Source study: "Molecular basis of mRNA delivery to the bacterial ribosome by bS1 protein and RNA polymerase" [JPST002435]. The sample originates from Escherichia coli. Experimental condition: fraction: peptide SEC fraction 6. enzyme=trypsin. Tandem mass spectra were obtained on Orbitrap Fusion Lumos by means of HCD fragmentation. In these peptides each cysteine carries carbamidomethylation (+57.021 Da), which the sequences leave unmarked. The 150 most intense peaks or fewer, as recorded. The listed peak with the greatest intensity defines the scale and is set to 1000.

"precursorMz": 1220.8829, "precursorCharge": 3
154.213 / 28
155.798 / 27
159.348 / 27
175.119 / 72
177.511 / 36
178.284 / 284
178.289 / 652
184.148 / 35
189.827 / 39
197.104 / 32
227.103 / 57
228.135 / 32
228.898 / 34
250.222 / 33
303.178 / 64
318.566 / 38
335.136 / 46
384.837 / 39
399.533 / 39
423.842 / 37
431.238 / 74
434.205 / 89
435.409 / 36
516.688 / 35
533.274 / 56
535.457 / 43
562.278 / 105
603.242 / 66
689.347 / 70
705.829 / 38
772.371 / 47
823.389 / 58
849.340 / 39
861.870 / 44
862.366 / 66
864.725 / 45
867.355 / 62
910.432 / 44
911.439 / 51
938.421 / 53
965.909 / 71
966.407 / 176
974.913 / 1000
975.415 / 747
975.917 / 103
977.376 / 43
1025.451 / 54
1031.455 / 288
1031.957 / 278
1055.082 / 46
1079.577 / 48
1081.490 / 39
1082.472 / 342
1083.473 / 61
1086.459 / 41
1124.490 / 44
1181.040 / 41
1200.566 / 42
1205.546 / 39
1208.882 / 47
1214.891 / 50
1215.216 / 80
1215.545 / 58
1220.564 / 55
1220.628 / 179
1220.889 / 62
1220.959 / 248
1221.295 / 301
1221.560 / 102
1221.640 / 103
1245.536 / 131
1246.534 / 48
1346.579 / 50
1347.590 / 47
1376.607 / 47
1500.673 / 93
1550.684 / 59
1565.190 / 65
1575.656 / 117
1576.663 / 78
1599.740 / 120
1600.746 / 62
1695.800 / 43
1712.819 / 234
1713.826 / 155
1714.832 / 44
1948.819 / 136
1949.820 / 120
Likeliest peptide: NYGVVYDVTSWTDVLPEFGGDTYGSDNFMQQR
Estimated probability: 0.99
PTMs: none
Error: +3.2 ppm
Backbone bonds with an ion: 19 of 31
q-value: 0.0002
Protein's organism: Escherichia coli
Observed mass: 3659.627 Da
Ions assigned: 175.119 y1, 227.103 int PE, 303.178 y2, 335.136 b3, 431.238 y3, 434.205 b4, 533.274 b5, 562.278 y4, 603.242 int PEFGGD, 823.389 y6, 861.870 y15²⁺, 862.366 y15²⁺+i, 910.432 b8, 938.421 y7, 965.909 y17-H2O²⁺, 966.407 y17-NH3²⁺, 974.913 y17²⁺, 975.415 y17²⁺+i, 975.917 y17²⁺+2i, 1025.451 y8, 1031.455 y18²⁺, 1031.957 y18²⁺+i, 1081.490 b10-NH3, 1082.472 y9, 1083.473 y9+i, 1214.891 parent-H2O³⁺, 1215.216 parent-H2O³⁺+i, 1215.545 parent-H2O³⁺+2i, 1220.889 parent³⁺, 1245.536 y10, 1246.534 y10+i, 1346.579 y11, 1347.590 y11+i, 1500.673 b13, 1575.656 y14, 1576.663 y14+i, 1599.740 b14, 1600.746 b14+i, 1695.800 b15-NH3, 1712.819 b15, 1713.826 b15+i, 1714.832 b15+2i, 1948.819 y17, 1949.820 y17+i